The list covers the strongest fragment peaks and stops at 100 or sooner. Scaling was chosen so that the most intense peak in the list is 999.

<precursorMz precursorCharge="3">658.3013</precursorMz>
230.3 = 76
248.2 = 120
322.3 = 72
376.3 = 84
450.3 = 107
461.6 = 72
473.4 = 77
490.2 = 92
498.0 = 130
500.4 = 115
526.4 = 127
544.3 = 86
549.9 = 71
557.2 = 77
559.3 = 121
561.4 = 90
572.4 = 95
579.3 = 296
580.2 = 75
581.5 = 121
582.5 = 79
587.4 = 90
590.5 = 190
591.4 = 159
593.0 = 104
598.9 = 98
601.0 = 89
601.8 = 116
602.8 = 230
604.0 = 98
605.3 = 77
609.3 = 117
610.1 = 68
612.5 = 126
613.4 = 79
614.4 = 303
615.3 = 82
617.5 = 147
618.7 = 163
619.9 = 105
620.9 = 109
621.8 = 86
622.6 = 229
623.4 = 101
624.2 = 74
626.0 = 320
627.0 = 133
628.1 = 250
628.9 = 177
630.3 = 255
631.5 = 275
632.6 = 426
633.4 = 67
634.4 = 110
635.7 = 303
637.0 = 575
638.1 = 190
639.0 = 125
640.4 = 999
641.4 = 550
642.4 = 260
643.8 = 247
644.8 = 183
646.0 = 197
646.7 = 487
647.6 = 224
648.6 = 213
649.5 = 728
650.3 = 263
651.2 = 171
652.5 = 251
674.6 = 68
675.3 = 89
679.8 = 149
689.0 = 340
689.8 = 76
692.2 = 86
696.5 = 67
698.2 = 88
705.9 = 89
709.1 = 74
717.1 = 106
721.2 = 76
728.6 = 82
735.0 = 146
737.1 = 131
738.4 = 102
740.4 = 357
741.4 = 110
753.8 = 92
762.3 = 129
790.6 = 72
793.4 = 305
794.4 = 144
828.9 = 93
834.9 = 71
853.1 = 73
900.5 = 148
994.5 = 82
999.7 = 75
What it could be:
1. (tmt)-ASTADGDM(ox)GETLEQM(ox)R: 99%
Monoisotopic mass: 1971.8717 Da
Precursor error: +5.3 ppm
Matched intensity: 21%
Cleavages seen: 8 of 15
Protein: Lysophospholipid acyltransferase 5 (Lpcat3, Q91V01)
Location: 2-17
Protein's organism: Mus musculus
Measured neutral mass: 1971.882 Da
Residues the ladder does not order: A1-D5, G6-M8, M15-R16
Annotation: {"322.3": "y2+", "450.3": "y3+", "490.2": "y8++", "498.0": "b8++", "526.4": "b9++", "579.3": "y4+", "580.2": "y4+ isotope", "632.6": "b11-H2O++", "649.5": "y11++", "652.5": "precursor-H2O+++", "675.3": "b5+ or y5-NH3+", "689.0": "b12-H2O++", "692.2": "y5+", "762.3": "b13++", "793.4": "y6+", "794.4": "y6+ isotope", "994.5": "b8+"}

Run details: Organism(s): Mus musculus. Protein digestion was performed with trypsin. Mass spectrometer LTQ Orbitrap Velos, fragmentation CID. Fragment masses are of low resolution, good to about 0.5 m/z.